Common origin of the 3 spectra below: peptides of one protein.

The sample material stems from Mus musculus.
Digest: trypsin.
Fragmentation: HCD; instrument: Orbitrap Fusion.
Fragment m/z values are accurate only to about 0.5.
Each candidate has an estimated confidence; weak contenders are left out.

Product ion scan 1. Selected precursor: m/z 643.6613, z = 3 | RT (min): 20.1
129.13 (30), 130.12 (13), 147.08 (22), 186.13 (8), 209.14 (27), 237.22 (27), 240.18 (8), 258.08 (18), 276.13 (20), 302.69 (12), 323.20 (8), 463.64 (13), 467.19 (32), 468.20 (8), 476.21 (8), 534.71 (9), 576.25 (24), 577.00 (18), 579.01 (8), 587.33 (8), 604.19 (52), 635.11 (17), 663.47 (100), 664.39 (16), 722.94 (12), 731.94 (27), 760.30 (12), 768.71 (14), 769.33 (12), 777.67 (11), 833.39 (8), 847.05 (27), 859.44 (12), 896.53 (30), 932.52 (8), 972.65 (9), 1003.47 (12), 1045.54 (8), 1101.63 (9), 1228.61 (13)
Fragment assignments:
y(1) +K: 147.08
y(2) +E: 276.13
y(4) +TV: 476.21
y(7) +EEV: 833.39
y(8) +V: 932.52
y(9) +A: 1003.47
y(11) +PK: 1228.61
y(12)^2 +P: 663.47
y(13)^2 +H: 731.94
y(15)^2 +DD: 847.05
y(16)^2 +V: 896.53
b(2) +HV: 237.22
b(4) +DD: 467.19
b(5) +H: 604.19
b(5)^2: 302.69
b(8)^2 +PPK: 463.64
b(14)^2: 777.67
y(1)-H2O: 129.13
y(2)-H2O: 258.08
y(13)-H2O^2: 722.94
b(5)-NH3: 587.33
a(2): 209.14
a(5): 576.25
b(14)-NH3^2 or b(14)-H2O^2: 769.33
b(4) iso1: 468.20
Ranking:
1) HVDDHPPKAVEEVTVEK	0.99

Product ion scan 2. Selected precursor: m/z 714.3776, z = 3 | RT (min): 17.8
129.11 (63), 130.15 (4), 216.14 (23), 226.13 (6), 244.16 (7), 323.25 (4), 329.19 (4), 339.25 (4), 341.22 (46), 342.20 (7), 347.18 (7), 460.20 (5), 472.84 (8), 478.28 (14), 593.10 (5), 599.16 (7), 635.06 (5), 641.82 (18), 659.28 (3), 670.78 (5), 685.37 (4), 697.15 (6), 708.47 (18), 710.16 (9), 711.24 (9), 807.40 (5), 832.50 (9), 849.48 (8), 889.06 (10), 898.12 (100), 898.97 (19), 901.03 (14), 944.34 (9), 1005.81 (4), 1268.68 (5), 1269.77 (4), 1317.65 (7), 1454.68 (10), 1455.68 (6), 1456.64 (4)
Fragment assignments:
y(2) +PK: 244.16
y(3) +P: 341.22
y(4) +H: 478.28
y(7) +VDD: 807.40
y(8) +H: 944.34
y(8)^2: 472.84
y(11) +PVK: 1268.68
y(11)^2: 635.06
y(16)^2: 849.48
y(17)^2 +P: 898.12
y(18)^3 +K: 641.82
y(19)^2 +S: 1005.81
y(19)^3: 670.78
b(3) +MSK: 347.18
b(16)^2: 832.50
b(17)^2 +H: 901.03
y(1)-H2O: 129.11
y(2)-H2O: 226.13
y(3)-H2O: 323.25
y(4)-H2O: 460.20
y(17)-H2O^2: 889.06
b(3)-H2O: 329.19
b(13)-NH3: 1317.65
y(11) iso1: 1269.77
Ranking:
1) MSKPGAISTPVKHVDDHPPK	0.99

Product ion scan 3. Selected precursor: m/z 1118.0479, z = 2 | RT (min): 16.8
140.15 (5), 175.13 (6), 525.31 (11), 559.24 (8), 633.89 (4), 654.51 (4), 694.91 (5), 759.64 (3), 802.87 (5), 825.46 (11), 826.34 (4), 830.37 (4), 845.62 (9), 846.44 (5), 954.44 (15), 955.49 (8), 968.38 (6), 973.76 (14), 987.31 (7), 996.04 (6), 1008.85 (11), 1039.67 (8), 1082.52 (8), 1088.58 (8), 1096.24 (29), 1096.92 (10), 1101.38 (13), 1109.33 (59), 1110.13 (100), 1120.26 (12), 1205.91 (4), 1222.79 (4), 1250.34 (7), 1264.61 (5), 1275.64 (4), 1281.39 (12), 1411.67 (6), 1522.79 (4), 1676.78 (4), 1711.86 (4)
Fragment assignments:
y(1) +R: 175.13
y(4) +VHN: 525.31
y(5) +E: 654.51
y(14): 1676.78
y(16)^2 +LR: 973.76
b(5): 559.24
b(7) +HE: 825.46
b(8) +E: 954.44
b(9) +Q: 1082.52
y(8)-NH3: 968.38
y(11)-NH3: 1264.61
y(13)-NH3: 1522.79
precursor-H2O^2: 1109.33
b(7) iso1: 826.34
b(8) iso1: 955.49
Ranking:
1) TSTLRHEEQPAPAYEVHNR	0.99

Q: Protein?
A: Tight junction protein 1 (Tjp1, P39447).